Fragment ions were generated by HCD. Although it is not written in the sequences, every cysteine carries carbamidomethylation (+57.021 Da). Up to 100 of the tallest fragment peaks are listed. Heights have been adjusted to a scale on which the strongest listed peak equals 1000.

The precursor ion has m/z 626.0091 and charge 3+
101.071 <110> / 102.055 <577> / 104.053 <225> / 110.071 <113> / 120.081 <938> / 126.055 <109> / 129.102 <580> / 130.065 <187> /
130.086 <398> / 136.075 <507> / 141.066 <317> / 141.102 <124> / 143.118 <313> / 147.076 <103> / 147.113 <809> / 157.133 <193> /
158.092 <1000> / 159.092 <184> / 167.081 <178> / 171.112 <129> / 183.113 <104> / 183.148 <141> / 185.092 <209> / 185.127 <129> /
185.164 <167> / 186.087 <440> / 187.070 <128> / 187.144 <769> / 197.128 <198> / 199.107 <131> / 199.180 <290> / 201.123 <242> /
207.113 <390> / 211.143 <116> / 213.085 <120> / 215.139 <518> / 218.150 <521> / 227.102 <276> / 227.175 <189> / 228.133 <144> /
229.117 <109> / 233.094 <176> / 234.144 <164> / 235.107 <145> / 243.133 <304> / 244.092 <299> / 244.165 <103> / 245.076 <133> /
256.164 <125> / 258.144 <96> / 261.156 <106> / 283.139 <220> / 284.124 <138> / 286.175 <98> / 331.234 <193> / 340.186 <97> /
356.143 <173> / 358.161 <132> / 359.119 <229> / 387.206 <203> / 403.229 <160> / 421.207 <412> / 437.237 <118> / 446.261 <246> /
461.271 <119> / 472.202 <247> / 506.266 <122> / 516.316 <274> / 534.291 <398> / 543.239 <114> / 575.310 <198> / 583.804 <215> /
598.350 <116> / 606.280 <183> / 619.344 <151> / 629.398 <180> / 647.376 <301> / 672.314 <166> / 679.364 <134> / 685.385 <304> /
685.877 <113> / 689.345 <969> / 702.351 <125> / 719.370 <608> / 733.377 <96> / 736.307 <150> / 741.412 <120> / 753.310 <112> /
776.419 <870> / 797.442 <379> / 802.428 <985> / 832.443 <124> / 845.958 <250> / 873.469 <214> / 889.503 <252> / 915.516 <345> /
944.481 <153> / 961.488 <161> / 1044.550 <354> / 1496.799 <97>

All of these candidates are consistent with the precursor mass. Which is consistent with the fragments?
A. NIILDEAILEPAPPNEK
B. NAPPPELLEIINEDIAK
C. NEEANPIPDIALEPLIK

B, namely NAPPPELLEIINEDIAK.

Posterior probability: 0.99
Matched peaks:
imm. E	102.055
y1-H2O	129.102
y1-NH3	130.086
y1	147.113
a2	158.092
b2	186.087
y2-NH3	201.123
y2	218.150
b3	283.139
y3	331.234
internal PEL	340.186
internal EDI	358.161
internal NED	359.119
internal PPPE	421.207
internal PPEL	437.237
y4	446.261
internal INED	472.202
internal PPPEL	534.291
y5	575.310
b6	606.280
internal PPPELL	647.376
y6-NH3	672.314
internal PPELLE	679.364
y6	689.345
b7-NH3	702.351
b7	719.370
y14^2	797.442
y7	802.428
b8	832.443
y15^2	845.958
y8	915.516
b9-NH3	944.481
b9	961.488
y9	1044.550
y13	1496.799